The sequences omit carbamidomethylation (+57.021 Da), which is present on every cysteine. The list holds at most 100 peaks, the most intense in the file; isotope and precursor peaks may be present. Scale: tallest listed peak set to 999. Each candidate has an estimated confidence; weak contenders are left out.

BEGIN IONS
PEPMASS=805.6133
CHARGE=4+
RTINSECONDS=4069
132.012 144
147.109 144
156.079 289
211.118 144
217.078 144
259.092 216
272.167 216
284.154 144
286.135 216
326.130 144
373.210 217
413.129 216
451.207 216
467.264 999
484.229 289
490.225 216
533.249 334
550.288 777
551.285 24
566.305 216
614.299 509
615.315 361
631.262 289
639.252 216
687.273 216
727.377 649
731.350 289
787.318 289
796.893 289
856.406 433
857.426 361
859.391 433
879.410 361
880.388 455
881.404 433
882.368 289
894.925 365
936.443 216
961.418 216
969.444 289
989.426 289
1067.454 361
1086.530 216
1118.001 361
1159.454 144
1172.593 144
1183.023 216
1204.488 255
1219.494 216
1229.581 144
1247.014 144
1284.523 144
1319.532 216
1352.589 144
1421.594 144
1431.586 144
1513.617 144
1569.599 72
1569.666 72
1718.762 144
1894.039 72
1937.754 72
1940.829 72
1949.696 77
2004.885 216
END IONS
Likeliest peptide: KPEEIGAGDQGHMFGYATDETEELM(ox)PLTH
P(correct): 90%
Formula: C138H207N35O50S2; Matched intensity: 40%; Backbone bonds with an ion: 10 of 28; Cleavage: one end was not made by the enzyme
Fragment matches:
y4: 467.264
y6: 727.377
y5: 614.299
b9-NH3: 880.388
b16^2: 859.391
b17^2: 894.925
b20^2: 1067.454
b9-H2O: 879.410
b21^2: 1118.001
b11-NH3^2: 533.249
y1: 156.079
y8-H2O^2: 484.229
b18-H2O^2: 936.443
y9: 1086.530
y21^2: 1219.494
b19: 2004.885
int. GHM: 326.130
b23^2: 1247.014

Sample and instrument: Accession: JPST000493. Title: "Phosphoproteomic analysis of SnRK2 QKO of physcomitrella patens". Experimental condition: organism: Physcomitrella patens. The sample was digested using trypsin. What were the spectra measured on? TripleTOF 5600.